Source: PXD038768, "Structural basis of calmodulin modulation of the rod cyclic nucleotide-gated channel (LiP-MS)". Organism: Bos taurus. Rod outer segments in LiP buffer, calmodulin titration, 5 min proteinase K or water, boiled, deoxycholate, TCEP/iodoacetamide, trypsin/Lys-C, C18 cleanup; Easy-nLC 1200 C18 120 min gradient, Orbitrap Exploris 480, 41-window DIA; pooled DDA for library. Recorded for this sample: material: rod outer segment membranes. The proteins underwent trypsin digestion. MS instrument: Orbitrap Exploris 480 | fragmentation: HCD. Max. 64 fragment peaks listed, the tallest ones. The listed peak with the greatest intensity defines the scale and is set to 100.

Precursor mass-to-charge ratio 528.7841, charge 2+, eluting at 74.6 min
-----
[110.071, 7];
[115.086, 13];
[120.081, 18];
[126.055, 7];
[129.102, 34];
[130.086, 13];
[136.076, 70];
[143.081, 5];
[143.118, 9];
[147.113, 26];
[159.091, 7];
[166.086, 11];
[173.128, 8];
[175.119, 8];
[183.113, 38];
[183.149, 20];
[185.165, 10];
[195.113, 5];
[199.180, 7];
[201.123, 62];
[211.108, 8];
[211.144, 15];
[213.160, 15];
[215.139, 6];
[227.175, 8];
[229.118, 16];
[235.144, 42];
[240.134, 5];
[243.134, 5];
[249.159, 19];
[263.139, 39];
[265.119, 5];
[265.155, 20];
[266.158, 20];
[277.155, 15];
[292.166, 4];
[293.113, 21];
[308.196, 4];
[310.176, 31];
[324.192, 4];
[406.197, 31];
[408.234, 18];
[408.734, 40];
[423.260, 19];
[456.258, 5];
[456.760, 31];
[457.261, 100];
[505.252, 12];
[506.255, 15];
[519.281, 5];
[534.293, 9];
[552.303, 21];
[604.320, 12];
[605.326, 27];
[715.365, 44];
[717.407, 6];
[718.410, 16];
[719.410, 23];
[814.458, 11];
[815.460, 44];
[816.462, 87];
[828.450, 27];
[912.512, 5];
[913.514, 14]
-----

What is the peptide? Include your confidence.
* EVLYELYK: 99%

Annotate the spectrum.
147.113: y1; 310.176: y2; 423.260: y3; 552.303: y4; 715.365: y5; 828.450: y6; 229.118: b2; 129.102: y1-H2O; 130.086: y1-NH3; 292.166: y2-H2O; 534.293: y4-H2O; 211.108: b2-H2O; 324.192: b3-H2O; 201.123: a2; 406.197: int(LYE); 519.281: int(LYEL); 136.076: imm. Y

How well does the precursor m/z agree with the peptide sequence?
The computed m/z is 528.7842; the error is therefore -0.3 ppm.

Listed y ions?
y1, y2, y3, y4, y5 and y6.